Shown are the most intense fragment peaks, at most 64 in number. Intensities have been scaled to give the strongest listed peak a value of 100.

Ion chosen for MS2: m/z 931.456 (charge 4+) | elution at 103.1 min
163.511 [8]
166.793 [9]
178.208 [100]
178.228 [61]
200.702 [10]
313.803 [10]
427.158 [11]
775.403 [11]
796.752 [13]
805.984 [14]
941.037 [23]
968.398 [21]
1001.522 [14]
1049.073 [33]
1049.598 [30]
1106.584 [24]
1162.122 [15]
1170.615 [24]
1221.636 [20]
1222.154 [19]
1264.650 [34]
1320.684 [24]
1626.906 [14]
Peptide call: NC[+57.0215]C[+57.0215]YLWAVQSTQDSEGDVLSLHLLQLAFGNRK
Confidence in the match: 60%
Matched peaks: 941.037 = y17++, 1049.073 = y19++, 1106.584 = y20++, 1170.615 = y21++, 1264.650 = y23++

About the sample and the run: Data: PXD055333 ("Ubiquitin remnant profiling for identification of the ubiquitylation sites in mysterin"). Sample origin: Homo sapiens. Experimental condition: strain: HEK293T; material: cells; genotype: mysterin RING finger and RZ finger mutant (H4014N/H4509A) overexpression; extract: K-ε-GG ubiquitin remnant peptide enrichment. Protein cleavage by trypsin. The mass spectrometer used was Orbitrap Fusion Lumos, with HCD as the fragmentation method.